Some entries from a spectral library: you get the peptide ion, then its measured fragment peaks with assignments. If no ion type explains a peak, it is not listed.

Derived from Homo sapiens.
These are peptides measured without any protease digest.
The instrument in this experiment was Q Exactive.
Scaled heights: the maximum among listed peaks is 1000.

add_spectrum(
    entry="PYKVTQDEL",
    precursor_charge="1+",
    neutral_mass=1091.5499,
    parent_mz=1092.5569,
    mz=[84.044, 84.081, 86.097, 101.071, 136.075, 228.169, 230.113, 233.128, 244.092, 245.076, 261.123, 292.164, 311.171, 329.181, 345.139, 389.217, 444.208, 460.294, 470.275, 474.179, 488.285, 571.324, 572.306, 589.332, 699.375, 717.390, 832.424, 961.454],
    height=[61, 723, 102, 99, 108, 62, 204, 744, 56, 88, 664, 309, 80, 58, 132, 756, 54, 85, 425, 120, 1000, 99, 63, 201, 62, 171, 235, 90],
    assignment=["imm. E-H2O", "imm. K-NH3", "imm. L/I", "imm. Q", "imm. Y", "int KV", "int TQ", "a2", "int QD", "int DE", "b2", "int YK", "int VTQ-H2O", "int VTQ", "int TQD", "b3", "int VTQD", "a4", "b4-H2O", "int TQDE", "b4", "b5-H2O", "b5-NH3", "b5", "b6-H2O", "b6", "b7", "b8"]
)
Chance of being right: 99%

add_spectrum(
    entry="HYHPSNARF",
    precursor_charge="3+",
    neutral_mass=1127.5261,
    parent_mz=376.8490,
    mz=[110.072, 120.081, 136.076, 273.134, 301.129, 346.182, 410.193, 420.178, 507.267, 594.298, 691.350],
    height=[1000, 106, 230, 139, 315, 75, 473, 647, 146, 427, 107],
    assignment=["imm. H", "imm. F", "imm. Y", "a2", "b2", "y6++", "a3", "b3-H2O", "y4", "y5", "y6"]
)
Chance of being right: 99%